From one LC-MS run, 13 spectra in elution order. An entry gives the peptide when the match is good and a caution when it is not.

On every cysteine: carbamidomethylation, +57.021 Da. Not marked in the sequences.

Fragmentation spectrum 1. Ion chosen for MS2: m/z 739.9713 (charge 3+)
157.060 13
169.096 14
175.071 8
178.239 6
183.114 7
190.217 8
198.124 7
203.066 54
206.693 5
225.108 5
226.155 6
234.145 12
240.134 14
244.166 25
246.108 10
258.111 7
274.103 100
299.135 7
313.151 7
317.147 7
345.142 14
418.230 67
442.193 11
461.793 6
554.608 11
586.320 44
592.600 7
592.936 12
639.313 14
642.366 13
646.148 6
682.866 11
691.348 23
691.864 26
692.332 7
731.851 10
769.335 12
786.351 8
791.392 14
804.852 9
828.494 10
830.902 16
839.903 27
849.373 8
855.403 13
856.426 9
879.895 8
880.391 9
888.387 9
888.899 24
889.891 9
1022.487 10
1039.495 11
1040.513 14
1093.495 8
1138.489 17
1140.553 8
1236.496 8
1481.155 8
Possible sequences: {"SDAAPAASDS[Phospho]KPSS[Phospho]AEPAPSSK": "30%", "SDAAPAASDS[Phospho]KPS[Phospho]SAEPAPSSK": "20%", "SDAAPAAS[Phospho]DSKPSS[Phospho]AEPAPSSK": "10%", "SDAAPAAS[Phospho]DSKPS[Phospho]SAEPAPSSK": "10%", "other": "30%"}
Peak identities for the first candidate:
m/z 175.071: a2
m/z 203.066: b2
m/z 234.145: y2
m/z 240.134: internal AAP
m/z 246.108: a3
m/z 274.103: b3
m/z 317.147: a4
m/z 345.142: b4
m/z 418.230: y4
m/z 442.193: b5
m/z 586.320: y6
m/z 1039.495: y11-H3PO4

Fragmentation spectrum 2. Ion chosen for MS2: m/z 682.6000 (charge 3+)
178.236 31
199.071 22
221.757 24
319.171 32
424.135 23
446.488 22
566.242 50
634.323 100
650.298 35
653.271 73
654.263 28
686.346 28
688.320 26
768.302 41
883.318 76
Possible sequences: {"SQS[Phospho]LHSVGGTEDDSSCGSR": "35%", "S[Phospho]QSLHSVGGTEDDSSCGSR": "25%", "SQSLHS[Phospho]VGGTEDDSSCGSR": "25%", "SQSLHSVGGT[Phospho]EDDSSCGSR": "5%"}
Peak identities for the first candidate:
m/z 199.071: b2-NH3
m/z 319.171: y3
m/z 566.242: y5
m/z 653.271: y6
m/z 768.302: y7
m/z 883.318: y8

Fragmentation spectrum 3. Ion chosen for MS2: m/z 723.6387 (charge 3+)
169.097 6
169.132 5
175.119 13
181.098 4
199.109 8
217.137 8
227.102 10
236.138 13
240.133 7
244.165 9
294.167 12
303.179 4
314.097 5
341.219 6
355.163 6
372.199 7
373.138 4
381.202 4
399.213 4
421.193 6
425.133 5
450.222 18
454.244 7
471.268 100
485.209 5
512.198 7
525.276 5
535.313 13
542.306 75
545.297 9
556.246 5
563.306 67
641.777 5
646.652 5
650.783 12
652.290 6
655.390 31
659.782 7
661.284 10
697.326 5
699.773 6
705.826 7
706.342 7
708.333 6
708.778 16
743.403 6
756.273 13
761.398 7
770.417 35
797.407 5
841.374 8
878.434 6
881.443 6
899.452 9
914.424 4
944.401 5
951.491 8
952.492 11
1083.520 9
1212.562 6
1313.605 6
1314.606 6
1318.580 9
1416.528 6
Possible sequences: {"RHSS[Phospho]LPTES[Phospho]DEDIAPAQR": "55%", "RHSS[Phospho]LPT[Phospho]ESDEDIAPAQR": "25%", "RHS[Phospho]SLPTES[Phospho]DEDIAPAQR": "15%"}
Peak identities for the first candidate:
m/z 169.097: internal AP
m/z 175.119: y1
m/z 181.098: internal PT-H2O
m/z 199.109: internal PT
m/z 236.138: y4^2
m/z 240.133: internal APA
m/z 294.167: b2
m/z 303.179: y2
m/z 381.202: b3
m/z 421.193: b7-H2O^2
m/z 450.222: b4-H3PO4
m/z 454.244: y4-NH3
m/z 471.268: y4
m/z 525.276: y5-NH3
m/z 542.306: y5
m/z 563.306: b5-H3PO4
m/z 655.390: y6
m/z 661.284: b5
m/z 705.826: y13-H3PO4^2
m/z 708.778: b12-H3PO4^2
m/z 761.398: b7-H3PO4
m/z 770.417: y7
m/z 841.374: b7-H2O
m/z 881.443: y8-H2O
m/z 899.452: y8
m/z 1083.520: y10-H3PO4
m/z 1212.562: y11-H3PO4
m/z 1313.605: y12-H3PO4
m/z 1314.606: y12-H3PO4 iso1

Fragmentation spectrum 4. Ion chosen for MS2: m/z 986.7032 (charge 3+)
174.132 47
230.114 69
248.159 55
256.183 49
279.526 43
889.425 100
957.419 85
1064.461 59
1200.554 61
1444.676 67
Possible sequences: {"YS[Phospho]DTTDS[Phospho]DPENEPFDEDQHSQITK": "10%", "YS[Phospho]DTT[Phospho]DSDPENEPFDEDQHSQITK": "10%", "YS[Phospho]DT[Phospho]TDSDPENEPFDEDQHSQITK": "10%", "YSDT[Phospho]TDS[Phospho]DPENEPFDEDQHSQITK": "5%", "other": "65%"}
Peak identities for the first candidate:
m/z 248.159: y2
m/z 957.419: y16^2
m/z 1200.554: y10
m/z 1444.676: y12

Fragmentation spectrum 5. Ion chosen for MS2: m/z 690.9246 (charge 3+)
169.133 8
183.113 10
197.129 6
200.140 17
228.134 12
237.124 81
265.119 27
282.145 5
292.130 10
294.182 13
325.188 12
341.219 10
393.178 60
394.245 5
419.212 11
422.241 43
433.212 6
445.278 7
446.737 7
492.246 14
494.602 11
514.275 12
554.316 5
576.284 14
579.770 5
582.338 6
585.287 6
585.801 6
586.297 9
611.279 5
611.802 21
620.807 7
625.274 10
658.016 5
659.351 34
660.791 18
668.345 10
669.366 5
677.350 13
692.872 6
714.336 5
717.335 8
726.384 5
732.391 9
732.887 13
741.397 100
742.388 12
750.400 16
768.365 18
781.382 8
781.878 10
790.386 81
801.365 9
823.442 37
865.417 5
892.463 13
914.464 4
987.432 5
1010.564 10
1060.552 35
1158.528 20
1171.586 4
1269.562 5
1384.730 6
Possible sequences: {"SNCYMVCAGESMS[Phospho]PGQGR": "55%", "other": "45%"}
Peak identities:
m/z 514.275: y5
m/z 714.336: y7-H3PO4
m/z 801.365: y8-H3PO4
m/z 987.432: y10-H3PO4

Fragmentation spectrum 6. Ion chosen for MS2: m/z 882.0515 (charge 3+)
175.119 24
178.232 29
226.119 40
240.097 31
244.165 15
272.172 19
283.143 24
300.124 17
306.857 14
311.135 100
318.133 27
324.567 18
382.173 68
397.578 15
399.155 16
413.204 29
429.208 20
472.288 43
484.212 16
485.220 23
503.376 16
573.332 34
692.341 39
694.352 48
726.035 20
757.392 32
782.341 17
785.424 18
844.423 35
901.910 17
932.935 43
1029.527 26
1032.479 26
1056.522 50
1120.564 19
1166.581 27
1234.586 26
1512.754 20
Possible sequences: {"[Gln->pyro-Glu]-QQAAYYAQTS[Phospho]PQGMPQHPPAPQGQ": "50%", "[Gln->pyro-Glu]-QQAAYY[Phospho]AQTSPQGMPQHPPAPQGQ": "25%", "[Gln->pyro-Glu]-QQAAY[Phospho]YAQTSPQGMPQHPPAPQGQ": "10%", "[Gln->pyro-Glu]-QQAAYYAQT[Phospho]SPQGMPQHPPAPQGQ": "5%"}
Peak identities for the first candidate:
m/z 240.097: b2
m/z 283.143: a3
m/z 311.135: b3
m/z 382.173: b4
m/z 429.208: y4
m/z 694.352: y7
m/z 1056.522: y10

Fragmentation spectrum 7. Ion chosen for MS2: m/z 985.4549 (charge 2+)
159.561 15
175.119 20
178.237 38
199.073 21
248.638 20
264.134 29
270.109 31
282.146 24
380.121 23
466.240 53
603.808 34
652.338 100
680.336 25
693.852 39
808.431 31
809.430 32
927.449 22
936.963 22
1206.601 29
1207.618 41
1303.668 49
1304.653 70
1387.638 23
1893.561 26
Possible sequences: {"[Acetyl]-SSAPTT[Phospho]PPSVDKVDGFSR": "70%", "[Acetyl]-SS[Phospho]APTTPPSVDKVDGFSR": "10%", "[Acetyl]-S[Phospho]SAPTTPPSVDKVDGFSR": "5%"}
Peak identities for the first candidate:
m/z 175.119: y1
m/z 199.073: b2-H2O
m/z 264.134: internal PPS-H2O
m/z 270.109: b3-H2O
m/z 282.146: internal PPS
m/z 380.121: internal PTT[Phospho]
m/z 466.240: y4
m/z 603.808: y11^2
m/z 652.338: y12^2
m/z 680.336: y6
m/z 693.852: y13-H3PO4^2
m/z 808.431: y7
m/z 809.430: y7 iso1
m/z 1206.601: y11
m/z 1303.668: y12

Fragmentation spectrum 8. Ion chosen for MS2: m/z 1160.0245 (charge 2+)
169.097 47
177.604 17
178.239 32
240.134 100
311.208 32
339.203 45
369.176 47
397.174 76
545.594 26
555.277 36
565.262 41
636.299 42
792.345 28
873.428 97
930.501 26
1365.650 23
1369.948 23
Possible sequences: {"[Gln->pyro-Glu]-QADVPAAVTDAAATT[Phospho]PAAEDAATK": "45%", "[Gln->pyro-Glu]-QADVPAAVTDAAAT[Phospho]TPAAEDAATK": "10%", "other": "45%"}
Peak identities for the first candidate:
m/z 240.134: internal PAA
m/z 339.203: internal VPAA
m/z 369.176: a4
m/z 397.174: b4
m/z 555.277: internal PAAVTD
m/z 565.262: b6
m/z 636.299: b7
m/z 873.428: y9

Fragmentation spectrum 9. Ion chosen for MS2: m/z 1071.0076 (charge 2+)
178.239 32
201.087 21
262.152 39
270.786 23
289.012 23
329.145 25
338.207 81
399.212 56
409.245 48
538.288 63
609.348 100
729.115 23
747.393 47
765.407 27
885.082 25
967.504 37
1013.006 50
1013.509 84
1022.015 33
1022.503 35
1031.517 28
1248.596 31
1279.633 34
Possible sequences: {"[Gln->pyro-Glu]-QLLAEQVSSHTTSS[Phospho]PLHSR": "75%", "[Gln->pyro-Glu]-QLLAEQVSSHTTS[Phospho]SPLHSR": "5%", "[Gln->pyro-Glu]-QLLAEQVSSHTT[Phospho]SSPLHSR": "5%", "other": "15%"}
Peak identities for the first candidate:
m/z 201.087: internal AE
m/z 262.152: y2
m/z 329.145: internal AEQ
m/z 338.207: b3
m/z 399.212: y3
m/z 409.245: b4
m/z 538.288: b5
m/z 609.348: y5
m/z 967.504: y9-H3PO4
m/z 1022.015: precursor-H3PO4^2

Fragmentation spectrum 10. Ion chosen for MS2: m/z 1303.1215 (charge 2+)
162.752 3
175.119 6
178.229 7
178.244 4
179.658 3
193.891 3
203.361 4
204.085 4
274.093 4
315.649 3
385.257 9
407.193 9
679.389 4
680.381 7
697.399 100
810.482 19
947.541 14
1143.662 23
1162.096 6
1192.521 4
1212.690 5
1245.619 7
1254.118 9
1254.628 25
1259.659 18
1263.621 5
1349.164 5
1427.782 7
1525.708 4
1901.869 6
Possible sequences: {"SVYGVTDETQSQS[Phospho]PVHIPSQPIR": "85%", "other": "15%"}
Peak identities:
m/z 175.119: y1
m/z 385.257: y3
m/z 407.193: b4
m/z 679.389: y6-H2O
m/z 697.399: y6
m/z 810.482: y7
m/z 947.541: y8
m/z 1143.662: y10
m/z 1212.690: y11-H3PO4
m/z 1254.118: precursor-H3PO4^2
m/z 1254.628: precursor-H3PO4^2 iso1
m/z 1427.782: y13-H3PO4

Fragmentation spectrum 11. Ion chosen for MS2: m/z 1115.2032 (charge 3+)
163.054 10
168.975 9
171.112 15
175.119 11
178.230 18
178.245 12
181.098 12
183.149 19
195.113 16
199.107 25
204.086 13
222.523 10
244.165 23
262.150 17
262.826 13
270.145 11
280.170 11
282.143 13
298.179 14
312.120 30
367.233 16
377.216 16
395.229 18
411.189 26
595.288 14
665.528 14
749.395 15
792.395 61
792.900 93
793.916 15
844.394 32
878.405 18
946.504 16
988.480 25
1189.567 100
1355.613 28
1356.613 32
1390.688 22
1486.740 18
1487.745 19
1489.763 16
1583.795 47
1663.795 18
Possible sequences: {"TPASSSETARPSNS[Phospho]PPLPPSLPLTGTAEEESR": "70%", "TPASSSETARPS[Phospho]NSPPLPPSLPLTGTAEEESR": "10%", "other": "20%"}
Peak identities for the first candidate:
m/z 171.112: a2
m/z 175.119: y1
m/z 181.098: b2-H2O
m/z 195.113: internal PP
m/z 199.107: b2
m/z 262.150: y2
m/z 270.145: b3
m/z 282.143: internal PPS
m/z 395.229: internal LPPS
m/z 411.189: y7^2
m/z 595.288: y11^2
m/z 792.395: y15^2
m/z 792.900: y15^2 iso1
m/z 988.480: b10
m/z 1189.567: y11
m/z 1355.613: b14-H3PO4
m/z 1356.613: b14-H3PO4 iso1
m/z 1486.740: y14
m/z 1487.745: y14 iso1
m/z 1583.795: y15

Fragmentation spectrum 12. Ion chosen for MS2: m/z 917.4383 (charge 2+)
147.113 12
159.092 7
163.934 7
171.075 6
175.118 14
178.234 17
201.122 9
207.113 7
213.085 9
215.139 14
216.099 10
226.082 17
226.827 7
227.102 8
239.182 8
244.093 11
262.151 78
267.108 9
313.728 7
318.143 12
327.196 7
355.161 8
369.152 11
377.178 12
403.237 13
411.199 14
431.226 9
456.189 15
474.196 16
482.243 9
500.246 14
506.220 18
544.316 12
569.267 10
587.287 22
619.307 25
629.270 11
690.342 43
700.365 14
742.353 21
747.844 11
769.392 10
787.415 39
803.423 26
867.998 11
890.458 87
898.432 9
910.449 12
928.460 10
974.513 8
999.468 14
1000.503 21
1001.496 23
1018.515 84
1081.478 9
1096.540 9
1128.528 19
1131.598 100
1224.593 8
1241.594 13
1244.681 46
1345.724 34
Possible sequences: {"SS[Phospho]SFTLLQSLAIEDSR": "35%", "S[Phospho]SSFTLLQSLAIEDSR": "30%", "SSS[Phospho]FTLLQSLAIEDSR": "30%"}
Peak identities for the first candidate:
m/z 175.118: y1
m/z 201.122: internal SL
m/z 215.139: internal TL
m/z 216.099: internal QS
m/z 244.093: b3-H3PO4
m/z 262.151: y2
m/z 377.178: y3
m/z 506.220: y4
m/z 619.307: y5
m/z 690.342: y6
m/z 803.423: y7
m/z 890.458: y8
m/z 1000.503: y9-H2O
m/z 1001.496: y9-NH3
m/z 1018.515: y9
m/z 1131.598: y10
m/z 1244.681: y11
m/z 1345.724: y12

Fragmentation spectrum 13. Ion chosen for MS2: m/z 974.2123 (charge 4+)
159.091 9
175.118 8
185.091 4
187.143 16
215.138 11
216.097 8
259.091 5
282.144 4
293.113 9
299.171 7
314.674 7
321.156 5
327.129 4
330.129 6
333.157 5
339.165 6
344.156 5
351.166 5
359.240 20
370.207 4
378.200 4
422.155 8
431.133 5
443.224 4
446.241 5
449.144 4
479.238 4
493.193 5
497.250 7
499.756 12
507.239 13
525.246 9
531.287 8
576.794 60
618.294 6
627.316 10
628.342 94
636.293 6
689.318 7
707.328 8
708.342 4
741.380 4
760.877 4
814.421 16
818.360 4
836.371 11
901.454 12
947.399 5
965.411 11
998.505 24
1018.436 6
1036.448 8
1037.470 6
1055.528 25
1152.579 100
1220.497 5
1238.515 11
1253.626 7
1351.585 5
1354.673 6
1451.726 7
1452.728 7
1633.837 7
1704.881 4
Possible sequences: {"TLYEEAEEASDISQQVANLAIS[Phospho]PTTPGPSWPGDALR": "95%"}
Peak identities:
m/z 159.091: imm(W)
m/z 175.118: y1
m/z 185.091: internal PS
m/z 187.143: a2
m/z 215.138: b2
m/z 216.097: internal SQ
m/z 259.091: internal EE
m/z 293.113: internal YE
m/z 299.171: internal QVA
m/z 314.674: y6^2
m/z 330.129: internal EEA
m/z 339.165: internal PGPS
m/z 344.156: internal SQQ
m/z 359.240: y3
m/z 370.207: internal ANLA
m/z 378.200: b3
m/z 422.155: internal YEE
m/z 443.224: internal SQQV
m/z 493.193: internal YEEA
m/z 499.756: y9^2
m/z 525.246: internal PGPSW
m/z 531.287: y5
m/z 576.794: y11^2
m/z 627.316: y12^2
m/z 628.342: y6
m/z 636.293: b5
m/z 689.318: b6-H2O
m/z 707.328: b6
m/z 760.877: y15-H3PO4^2
m/z 814.421: y7
m/z 818.360: b7-H2O
m/z 836.371: b7
m/z 901.454: y8
m/z 947.399: b8-H2O
m/z 965.411: b8
m/z 998.505: y9
m/z 1018.436: b9-H2O
m/z 1036.448: b9
m/z 1055.528: y10
m/z 1152.579: y11
m/z 1220.497: b11-H2O
m/z 1238.515: b11
m/z 1253.626: y12
m/z 1351.585: b12
m/z 1354.673: y13
m/z 1451.726: y14
m/z 1452.728: y14 iso1
m/z 1633.837: y16-H3PO4
m/z 1704.881: y17-H3PO4

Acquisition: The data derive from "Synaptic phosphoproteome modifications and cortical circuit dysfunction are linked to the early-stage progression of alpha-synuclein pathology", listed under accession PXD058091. In terms of species, the sample is from Mus musculus. Cortex homogenized in ammonium bicarbonate with inhibitors, acetone precipitated, reduced/alkylated (iodoethanol), barocycler trypsin digestion, C18 desalting, PolyMAC phosphopeptide enrichment; nanoLC C18 160-min gradient, Orbitrap Fusion Lumos DDA HCD. Protein cleavage by trypsin. Mass spectrometer: Orbitrap Fusion Lumos. Fragmentation method: HCD.